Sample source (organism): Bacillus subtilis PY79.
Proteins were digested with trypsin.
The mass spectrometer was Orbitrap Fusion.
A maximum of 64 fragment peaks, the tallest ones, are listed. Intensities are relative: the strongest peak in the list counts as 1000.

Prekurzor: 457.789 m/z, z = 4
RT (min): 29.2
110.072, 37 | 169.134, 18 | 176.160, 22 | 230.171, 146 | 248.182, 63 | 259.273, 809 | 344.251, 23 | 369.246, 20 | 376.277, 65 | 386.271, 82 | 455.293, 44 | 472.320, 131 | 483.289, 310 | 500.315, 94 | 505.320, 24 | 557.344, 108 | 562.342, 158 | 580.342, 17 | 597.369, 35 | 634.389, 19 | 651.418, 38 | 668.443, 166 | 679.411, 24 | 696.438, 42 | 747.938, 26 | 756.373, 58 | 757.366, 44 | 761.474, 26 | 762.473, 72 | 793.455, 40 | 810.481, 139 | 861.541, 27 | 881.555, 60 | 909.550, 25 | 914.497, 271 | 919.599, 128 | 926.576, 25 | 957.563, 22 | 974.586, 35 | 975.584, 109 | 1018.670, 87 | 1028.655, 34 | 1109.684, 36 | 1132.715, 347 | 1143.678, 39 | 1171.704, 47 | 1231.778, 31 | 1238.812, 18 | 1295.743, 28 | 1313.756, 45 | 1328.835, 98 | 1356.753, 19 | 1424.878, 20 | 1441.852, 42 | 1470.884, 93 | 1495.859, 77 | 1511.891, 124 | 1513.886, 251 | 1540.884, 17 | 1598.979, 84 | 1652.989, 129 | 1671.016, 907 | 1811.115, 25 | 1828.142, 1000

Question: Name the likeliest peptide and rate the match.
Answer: [+229.1629]-RNPVNVK[+229.1629]GEK[+229.1629] (0.99)

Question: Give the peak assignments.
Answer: 230.171 [cleaved tag], 376.277 [y1], 386.271 [b1], 472.320 [a2], 483.289 [b2-NH3], 500.315 [b2], 505.320 [y2], 562.342 [y3], 580.342 [b3-NH3], 597.369 [b3], 668.443 [a4], 679.411 [b4-NH3], 696.438 [b4], 793.455 [b5-NH3], 810.481 [b5], 881.555 [a6], 909.550 [b6], 919.599 [y4], 1018.670 [y5], 1132.715 [y6], 1231.778 [y7], 1328.835 [y8], 1424.878 [y9-H2O], 1828.142 [precursor]

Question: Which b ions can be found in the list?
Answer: b1, b2, b3, b4, b5 and b6.

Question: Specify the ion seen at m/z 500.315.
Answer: The peak at m/z 500.315 belongs to b2, i.e. the first 2 residues (RN), charge 1+.